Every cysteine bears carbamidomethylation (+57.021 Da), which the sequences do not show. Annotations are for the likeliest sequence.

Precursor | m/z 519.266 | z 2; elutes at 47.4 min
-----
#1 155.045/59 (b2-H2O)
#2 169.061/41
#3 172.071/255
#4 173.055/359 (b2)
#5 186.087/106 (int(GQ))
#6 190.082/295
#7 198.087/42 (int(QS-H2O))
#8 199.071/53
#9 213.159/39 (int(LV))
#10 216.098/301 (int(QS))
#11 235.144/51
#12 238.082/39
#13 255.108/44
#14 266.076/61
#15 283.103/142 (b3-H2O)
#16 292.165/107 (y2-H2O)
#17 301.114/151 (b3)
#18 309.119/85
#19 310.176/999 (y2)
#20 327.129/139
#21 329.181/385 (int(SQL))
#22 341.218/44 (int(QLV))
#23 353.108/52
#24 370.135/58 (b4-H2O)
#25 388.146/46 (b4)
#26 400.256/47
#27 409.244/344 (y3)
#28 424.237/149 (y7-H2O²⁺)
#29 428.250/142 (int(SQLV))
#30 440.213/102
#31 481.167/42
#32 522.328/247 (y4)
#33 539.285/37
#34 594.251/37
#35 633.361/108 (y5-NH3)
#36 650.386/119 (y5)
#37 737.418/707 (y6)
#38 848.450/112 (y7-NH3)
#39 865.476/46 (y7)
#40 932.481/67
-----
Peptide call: DGQSQLVYK 0.99
Modifications: none; Calculated monoisotopic mass: 1036.5189 Da; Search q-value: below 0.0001; Taxon: Ruegeria pomeroyi; Observed mass: 1036.517 Da

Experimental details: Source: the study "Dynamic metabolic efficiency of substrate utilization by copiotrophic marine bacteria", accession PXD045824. Organisms in this study: Alteromonas macleodii and Ruegeria pomeroyi DSS-3. The sample: strain: DSS-3; material: cells; medium: acetate. Proteolysis: trypsin. Instrument of acquisition: Orbitrap Fusion.